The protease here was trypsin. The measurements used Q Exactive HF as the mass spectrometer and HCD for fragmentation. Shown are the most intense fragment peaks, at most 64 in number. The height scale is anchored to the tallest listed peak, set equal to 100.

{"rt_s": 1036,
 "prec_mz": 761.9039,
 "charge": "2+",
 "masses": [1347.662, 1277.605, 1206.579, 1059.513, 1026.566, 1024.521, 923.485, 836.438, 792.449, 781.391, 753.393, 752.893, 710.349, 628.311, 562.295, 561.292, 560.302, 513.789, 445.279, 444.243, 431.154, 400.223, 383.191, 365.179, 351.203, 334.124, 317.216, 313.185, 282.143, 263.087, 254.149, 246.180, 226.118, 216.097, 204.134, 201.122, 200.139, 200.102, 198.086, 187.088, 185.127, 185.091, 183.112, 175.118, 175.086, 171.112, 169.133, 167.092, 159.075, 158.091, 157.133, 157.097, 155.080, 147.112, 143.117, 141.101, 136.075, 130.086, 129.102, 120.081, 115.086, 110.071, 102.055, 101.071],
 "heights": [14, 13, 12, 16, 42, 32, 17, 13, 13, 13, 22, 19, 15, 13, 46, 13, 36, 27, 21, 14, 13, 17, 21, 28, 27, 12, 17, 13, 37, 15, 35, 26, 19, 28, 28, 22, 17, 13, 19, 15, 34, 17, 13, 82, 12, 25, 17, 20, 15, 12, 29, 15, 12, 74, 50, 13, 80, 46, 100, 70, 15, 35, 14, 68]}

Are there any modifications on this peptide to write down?
Yes. On the peptide: cyclisation to pyroglutamate on the N-terminus.

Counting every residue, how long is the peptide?
Its length is 14 residues.

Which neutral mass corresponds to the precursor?
1521.793 Da, obtained as 2 × (m/z − 1.00728).

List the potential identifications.
(pyro)-QAVTNPHNTLFAVK, 99%

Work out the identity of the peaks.
101.07: imm(Q) | 110.07: imm(H) | 120.08: imm(F) | 129.10: y1-H2O | 130.09: y1-NH3 | 147.11: y1 | 155.08: a2 | 246.18: y2 | 254.15: a3 | 282.14: b3 | 317.22: y3 | 365.18: b4-H2O | 383.19: b4 | 513.79: y9²⁺ | 562.30: y10-NH3²⁺ | 752.89: p-H2O²⁺ | 753.39: p-NH3²⁺ | 792.45: y7 | 1026.57: y9 | 1059.51: b10 | 1206.58: b11 | 1277.61: b12

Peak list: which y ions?
y1, y2, y3, y7 and y9.

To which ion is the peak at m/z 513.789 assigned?
You are looking at y9²⁺ at m/z 513.789, which corresponds to the last 9 residues (PHNTLFAVK), charge 2+.

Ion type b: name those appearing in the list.
b3, b4, b10, b11 and b12.

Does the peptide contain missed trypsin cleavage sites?
None present.